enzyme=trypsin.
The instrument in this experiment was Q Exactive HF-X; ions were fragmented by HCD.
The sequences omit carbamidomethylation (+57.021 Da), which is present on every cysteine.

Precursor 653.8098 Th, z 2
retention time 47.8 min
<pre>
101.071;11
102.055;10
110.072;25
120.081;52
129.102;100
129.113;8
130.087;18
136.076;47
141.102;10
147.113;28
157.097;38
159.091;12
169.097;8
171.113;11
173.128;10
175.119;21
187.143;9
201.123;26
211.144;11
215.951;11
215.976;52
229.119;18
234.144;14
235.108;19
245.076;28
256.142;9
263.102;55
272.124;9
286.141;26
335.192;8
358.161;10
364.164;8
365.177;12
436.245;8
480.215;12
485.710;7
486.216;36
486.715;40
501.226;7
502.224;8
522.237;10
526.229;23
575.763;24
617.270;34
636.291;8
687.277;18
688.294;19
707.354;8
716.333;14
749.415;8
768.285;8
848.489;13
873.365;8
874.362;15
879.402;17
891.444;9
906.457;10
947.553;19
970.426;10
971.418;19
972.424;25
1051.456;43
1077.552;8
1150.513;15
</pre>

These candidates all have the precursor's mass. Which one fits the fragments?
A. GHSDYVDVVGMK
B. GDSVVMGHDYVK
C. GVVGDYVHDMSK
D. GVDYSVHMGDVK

GVVGDYVHDMSK, candidate C.

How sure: 99%
Matched peaks:
H immonium: 110.072
a(2): 129.102
y(1)-17: 130.087
Y immonium: 136.076
y(1): 147.113
b(2): 157.097
y(2): 234.144
int. VGD: 272.124
y(4): 480.215
y(9)(2+): 526.229
y(10)(2+): 575.763
y(5): 617.270
y(6): 716.333
y(7): 879.402
y(9): 1051.456
y(10): 1150.513